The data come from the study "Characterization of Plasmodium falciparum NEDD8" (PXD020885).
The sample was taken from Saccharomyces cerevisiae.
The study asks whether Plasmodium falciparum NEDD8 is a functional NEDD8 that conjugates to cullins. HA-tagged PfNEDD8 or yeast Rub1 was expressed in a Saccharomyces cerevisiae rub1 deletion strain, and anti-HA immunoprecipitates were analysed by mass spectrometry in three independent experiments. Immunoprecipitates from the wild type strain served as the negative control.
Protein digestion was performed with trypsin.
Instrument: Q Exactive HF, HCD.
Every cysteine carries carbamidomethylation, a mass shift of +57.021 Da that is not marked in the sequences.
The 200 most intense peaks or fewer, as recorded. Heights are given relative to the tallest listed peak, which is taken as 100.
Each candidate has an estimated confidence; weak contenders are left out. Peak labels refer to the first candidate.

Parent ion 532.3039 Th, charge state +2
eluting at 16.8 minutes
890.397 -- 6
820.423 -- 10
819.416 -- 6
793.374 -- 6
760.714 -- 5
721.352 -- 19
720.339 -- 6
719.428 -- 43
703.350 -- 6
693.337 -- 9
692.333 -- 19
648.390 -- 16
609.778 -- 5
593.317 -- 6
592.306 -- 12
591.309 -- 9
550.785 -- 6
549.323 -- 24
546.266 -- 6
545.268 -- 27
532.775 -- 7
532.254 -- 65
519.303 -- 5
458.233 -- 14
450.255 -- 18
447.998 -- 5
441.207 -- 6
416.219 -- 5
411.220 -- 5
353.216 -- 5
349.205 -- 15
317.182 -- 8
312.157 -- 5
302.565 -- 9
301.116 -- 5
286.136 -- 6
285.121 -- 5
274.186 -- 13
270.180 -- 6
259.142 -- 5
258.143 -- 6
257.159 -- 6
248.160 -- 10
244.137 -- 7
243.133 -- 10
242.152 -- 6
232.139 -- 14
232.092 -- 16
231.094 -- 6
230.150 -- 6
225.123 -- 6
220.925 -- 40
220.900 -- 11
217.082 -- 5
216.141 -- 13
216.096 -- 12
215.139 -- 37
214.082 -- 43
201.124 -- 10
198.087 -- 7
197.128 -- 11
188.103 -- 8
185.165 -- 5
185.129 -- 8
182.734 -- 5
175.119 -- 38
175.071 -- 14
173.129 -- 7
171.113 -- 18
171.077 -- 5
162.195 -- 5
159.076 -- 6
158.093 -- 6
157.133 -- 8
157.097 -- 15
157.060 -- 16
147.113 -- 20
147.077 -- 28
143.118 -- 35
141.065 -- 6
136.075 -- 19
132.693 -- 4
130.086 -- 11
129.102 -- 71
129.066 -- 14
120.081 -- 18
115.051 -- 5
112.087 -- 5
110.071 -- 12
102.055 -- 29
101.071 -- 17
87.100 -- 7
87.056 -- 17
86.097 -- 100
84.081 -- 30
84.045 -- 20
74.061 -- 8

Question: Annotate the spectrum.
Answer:
74.06 → immonium T
84.08 → immonium K-NH3
86.10 → immonium L/I
87.10 → immonium L/I M+1
129.10 → y1-H2O
130.09 → y1-NH3
147.08 → a2
147.11 → y1
157.06 → b2-H2O
175.07 → b2
214.08 → b3-H2O
230.15 → y2-H2O
232.09 → b3
242.15 → internal GIA
248.16 → y2
258.14 → internal SGI
270.18 → internal AVV
349.21 → y3
450.26 → y4
549.32 → y5
648.39 → y6
719.43 → y7

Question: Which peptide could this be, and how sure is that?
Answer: SSGIAVVTTTK
Confidence: 0.99
Other contenders: -

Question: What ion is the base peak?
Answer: The ion at m/z 86.097 is immonium L/I, corresponding to the immonium ion of leucine or isoleucine.

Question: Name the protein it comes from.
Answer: General negative regulator of transcription subunit 1 (CDC39, P25655), residues 1111 to 1121.